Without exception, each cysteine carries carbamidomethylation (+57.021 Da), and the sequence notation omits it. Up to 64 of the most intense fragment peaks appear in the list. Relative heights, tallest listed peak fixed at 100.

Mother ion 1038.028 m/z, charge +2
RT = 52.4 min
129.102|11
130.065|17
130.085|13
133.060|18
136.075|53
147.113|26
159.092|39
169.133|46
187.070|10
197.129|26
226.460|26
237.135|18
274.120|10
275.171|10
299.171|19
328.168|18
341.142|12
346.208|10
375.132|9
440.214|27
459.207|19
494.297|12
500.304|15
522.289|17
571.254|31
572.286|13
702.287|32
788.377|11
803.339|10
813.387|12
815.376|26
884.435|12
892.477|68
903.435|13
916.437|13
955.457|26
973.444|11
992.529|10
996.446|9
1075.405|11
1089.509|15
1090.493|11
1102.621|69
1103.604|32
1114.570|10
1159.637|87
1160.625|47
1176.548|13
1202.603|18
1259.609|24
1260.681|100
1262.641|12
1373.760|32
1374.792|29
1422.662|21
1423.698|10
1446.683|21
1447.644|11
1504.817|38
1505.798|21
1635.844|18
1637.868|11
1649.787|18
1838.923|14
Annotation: {"1260.681": "y12", "1159.637": "y11", "1102.621": "y10", "892.477": "y8", "136.075": "immonium Y", "169.133": "int PV-CO", "1504.817": "y14", "1373.760": "y13", "702.287": "b7", "571.254": "b6", "440.214": "b5", "815.376": "b8", "197.129": "int PV", "147.113": "y1", "459.207": "int PVMM", "328.168": "int PVM", "1635.844": "y15", "130.085": "y1-NH3", "916.437": "b9", "341.142": "b4", "494.297": "y4", "1262.641": "b13-H2O", "129.102": "y1-H2O", "973.444": "b10", "187.070": "int AD"}
Hits:
  GADPVMMLTGPIPATEYALK	0.99
PTMs: none | Elemental formula: C93H151N21O28S2 | Calculated mass: 2074.0479 Da | Backbone bonds with an ion: 10 of 19 | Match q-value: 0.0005

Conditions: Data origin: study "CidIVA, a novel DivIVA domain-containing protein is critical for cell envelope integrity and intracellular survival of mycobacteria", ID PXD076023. Conditions of this sample: organism: Mycobacterium smegmatis; material: cell lysate immunoprecipitate; treatment: anti-FLAG pull-down; time: 12 h growth. The protease used was trypsin. Mass spectrometer: orbitrap. Fragmentation method: HCD.